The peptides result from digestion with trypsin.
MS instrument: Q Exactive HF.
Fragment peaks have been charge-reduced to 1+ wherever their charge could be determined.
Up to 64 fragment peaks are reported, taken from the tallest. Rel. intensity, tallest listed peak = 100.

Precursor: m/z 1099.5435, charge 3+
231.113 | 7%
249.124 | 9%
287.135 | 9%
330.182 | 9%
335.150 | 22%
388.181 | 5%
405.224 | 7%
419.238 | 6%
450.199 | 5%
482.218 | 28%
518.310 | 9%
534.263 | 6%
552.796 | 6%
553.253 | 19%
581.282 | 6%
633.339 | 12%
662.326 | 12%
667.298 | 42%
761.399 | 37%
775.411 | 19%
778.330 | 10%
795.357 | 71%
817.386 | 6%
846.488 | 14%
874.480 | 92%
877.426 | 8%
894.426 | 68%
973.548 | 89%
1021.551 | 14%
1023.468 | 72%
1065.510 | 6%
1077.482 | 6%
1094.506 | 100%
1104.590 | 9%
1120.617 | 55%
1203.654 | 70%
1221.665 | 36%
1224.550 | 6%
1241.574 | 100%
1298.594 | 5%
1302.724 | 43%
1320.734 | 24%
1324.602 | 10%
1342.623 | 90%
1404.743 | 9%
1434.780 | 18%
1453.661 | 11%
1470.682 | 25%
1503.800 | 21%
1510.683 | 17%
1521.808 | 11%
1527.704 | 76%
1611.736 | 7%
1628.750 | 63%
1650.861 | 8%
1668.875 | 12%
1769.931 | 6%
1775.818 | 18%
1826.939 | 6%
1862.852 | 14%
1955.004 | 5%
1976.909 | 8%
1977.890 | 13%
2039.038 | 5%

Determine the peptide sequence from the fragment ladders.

The precursor is at m/z 1099.5435, its charge is 3+, and its neutral mass is 3295.609 Da.

The y ladder begins at 19.018 (water plus a proton) and is read from the C-terminus:
y2 335.150: +316.132 = a gap that may be C(+57.02) + R (this step gives no order)
y3 482.218: +147.068 = F
y4 553.253: +71.035 = A
y5 667.298: +114.045 = N
y6 795.357: +128.059 = Q
y7 894.426: +99.069 = V
y8 1023.468: +129.042 = E
y9 1094.506: +71.038 = A
y10 1241.574: +147.068 = F
y11 1342.623: +101.049 = T
y12 1470.682: +128.059 = Q
y13 1527.704: +57.022 = G
y14 1628.750: +101.046 = T
y15 1775.818: +147.068 = F
y16 1862.852: +87.034 = S
y17 1976.909: +114.057 = N
Delta mass, final y ion to intact peptide (MH+): 1319.71 = residues not identified by this step

b fragments, read from the N-terminus, starting with one proton (1.007):
b? 405.224: +404.217 = residues not identified by this step
b? 518.310: +113.086 = L/I
b? 633.339: +115.029 = D
b? 761.399: +128.060 = Q
b? 874.480: +113.081 = L/I
b? 973.548: +99.068 = V
b? 1120.617: +147.069 = F
b? 1221.665: +101.048 = T
b? 1320.734: +99.069 = V
b? 1434.780: +114.046 = N
b? 1521.808: +87.028 = S
b? 1668.875: +147.067 = F
b? 1769.931: +101.056 = T
b? 1826.939: +57.008 = G
b? 1955.004: +128.065 = Q

Putting the steps together: (404.217 Da)LDQLVFTVNSFTGQTFAEVQNAF(316.132 Da). This is not a full sequence. Read L as L or I.

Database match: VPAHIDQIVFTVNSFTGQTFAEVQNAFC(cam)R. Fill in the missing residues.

404.217 = VPAH (calculated 404.217)
316.132 = C(cam)R (calculated 316.132)
Calculated mass 3295.608 Da; observed 3295.609 Da.

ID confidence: 99%
Peak identities: 1241.574 y10, 1094.506 y9, 874.480 b8, 1342.623 y11, 973.548 b9, 1527.704 y13, 1023.468 y8, 795.357 y6, 1203.654 b11-H2O, 894.426 y7, 1628.750 y14, 1120.617 b10, 1302.724 b12-H2O, 667.298 y5, 761.399 b7, 1221.665 b11, 482.218 y3, 1470.682 y12, 1320.734 b12, 335.150 y2, 1503.800 b14-H2O, 553.253 y4, 1434.780 b13, 1775.818 y15, 1510.683 y13-NH3, 1862.852 y16, 846.488 a8, 1668.875 b15, 662.326 int. PAHIDQ, 633.339 b6, 1453.661 y12-NH3, 1521.808 b14, 778.330 y6-NH3, 1324.602 y11-H2O, 249.124 int. FT, 518.310 b5, 287.135 int. TGQ, 1650.861 b15-H2O, 1976.909 y17, 405.224 b4, 231.113 int. FT-H2O, 1611.736 y14-NH3, 419.238 int. PAHI, 1826.939 b17, 1224.550 y10-NH3, 1769.931 b16, 1077.482 y9-NH3, 2039.038 b19-NH3, 450.199 int. NSFT, 388.181 int. TGQT, 1955.004 b18